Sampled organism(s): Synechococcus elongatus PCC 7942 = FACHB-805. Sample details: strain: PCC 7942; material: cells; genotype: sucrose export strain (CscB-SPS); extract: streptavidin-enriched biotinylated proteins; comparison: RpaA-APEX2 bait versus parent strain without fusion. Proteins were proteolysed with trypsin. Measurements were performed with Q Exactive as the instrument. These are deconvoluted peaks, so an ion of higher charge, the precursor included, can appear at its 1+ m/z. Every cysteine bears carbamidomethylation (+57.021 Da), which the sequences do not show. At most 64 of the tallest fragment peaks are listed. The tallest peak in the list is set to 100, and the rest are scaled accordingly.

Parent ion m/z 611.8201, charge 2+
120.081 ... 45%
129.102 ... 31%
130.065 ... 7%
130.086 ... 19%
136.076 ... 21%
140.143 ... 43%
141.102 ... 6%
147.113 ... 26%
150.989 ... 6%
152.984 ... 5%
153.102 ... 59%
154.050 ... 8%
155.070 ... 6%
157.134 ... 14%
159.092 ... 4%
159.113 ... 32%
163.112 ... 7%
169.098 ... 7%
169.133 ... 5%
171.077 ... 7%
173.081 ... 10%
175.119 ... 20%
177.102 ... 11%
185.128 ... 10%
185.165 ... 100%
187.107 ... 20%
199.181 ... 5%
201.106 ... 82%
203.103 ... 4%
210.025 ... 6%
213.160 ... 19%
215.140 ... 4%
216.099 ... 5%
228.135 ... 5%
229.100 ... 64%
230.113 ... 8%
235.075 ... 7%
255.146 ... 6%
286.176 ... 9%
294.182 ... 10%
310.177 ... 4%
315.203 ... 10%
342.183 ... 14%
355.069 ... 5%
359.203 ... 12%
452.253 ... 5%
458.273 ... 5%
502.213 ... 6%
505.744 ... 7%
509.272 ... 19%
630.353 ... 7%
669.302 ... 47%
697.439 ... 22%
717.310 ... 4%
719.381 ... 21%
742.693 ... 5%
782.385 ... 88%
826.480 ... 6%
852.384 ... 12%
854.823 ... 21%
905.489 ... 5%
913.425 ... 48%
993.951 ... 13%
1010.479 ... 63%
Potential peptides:
1) LVPMLCGSAFK | 99%
PTMs: only the fixed ones
Formula: C55H91N13O14S2
Theoretical neutral mass: 1221.6250 Da
Precursor error: +0.5 ppm
Bonds covered: 8 of 10
Protein match: Elongation factor G (fusA, Q31PV4)
Position in protein: 256-266
Precursor neutral mass: 1221.626 Da
Order not shown by the fragments: L1-V2, S8-A9
Fragment annotation:
imm(F)	120.08
y1-H2O+	129.10
y1-NH3+	130.09
y1+	147.11
a2+	185.17
internal-PM-CO	201.11
b2+	213.16
internal-GSA	216.10
internal-PM	229.10
y2+	294.18
internal-PML	342.18
y4+	452.25
internal-PMLC	502.21
y9++	505.74
y5+	509.27
y6+	669.30
y7+	782.39
y8+	913.43
y9+	1010.48